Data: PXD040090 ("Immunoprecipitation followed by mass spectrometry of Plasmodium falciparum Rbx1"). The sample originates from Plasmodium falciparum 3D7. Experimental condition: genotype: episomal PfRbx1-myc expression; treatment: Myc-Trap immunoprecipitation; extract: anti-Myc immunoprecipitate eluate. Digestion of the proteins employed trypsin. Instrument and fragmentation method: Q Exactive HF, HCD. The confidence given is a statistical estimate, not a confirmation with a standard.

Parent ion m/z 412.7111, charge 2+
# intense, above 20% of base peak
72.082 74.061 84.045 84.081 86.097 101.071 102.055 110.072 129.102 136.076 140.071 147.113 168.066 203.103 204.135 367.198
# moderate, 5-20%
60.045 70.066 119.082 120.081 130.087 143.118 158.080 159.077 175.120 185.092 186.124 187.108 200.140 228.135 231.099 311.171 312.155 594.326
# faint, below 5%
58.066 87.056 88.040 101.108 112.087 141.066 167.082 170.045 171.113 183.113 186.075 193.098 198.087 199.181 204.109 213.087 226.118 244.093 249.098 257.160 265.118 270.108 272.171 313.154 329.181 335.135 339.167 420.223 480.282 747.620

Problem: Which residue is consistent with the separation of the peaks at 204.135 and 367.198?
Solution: Spacing 163.063 -> tyrosine (Y), residue mass 163.063.

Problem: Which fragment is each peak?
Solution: 74.061 -> a1 | 84.045 -> imm. E-H2O | 84.081 -> imm. K-NH3 | 86.097 -> imm. L/I | 101.108 -> imm. K | 102.055 -> imm. E | 129.102 -> y1-H2O | 130.087 -> y1-NH3 | 136.076 -> imm. Y | 143.118 -> internal GI-CO | 147.113 -> y1 | 171.113 -> internal GI | 186.124 -> y2-H2O | 187.108 -> y2-NH3 | 203.103 -> a2 | 204.109 -> a2 13C | 204.135 -> y2 | 213.087 -> b2-H2O | 228.135 -> internal GGI | 231.099 -> b2 | 244.093 -> internal EGG | 270.108 -> b3-H2O | 367.198 -> y3 | 480.282 -> y4 | 594.326 -> y6

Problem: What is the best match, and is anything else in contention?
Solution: TEGGIYGK, high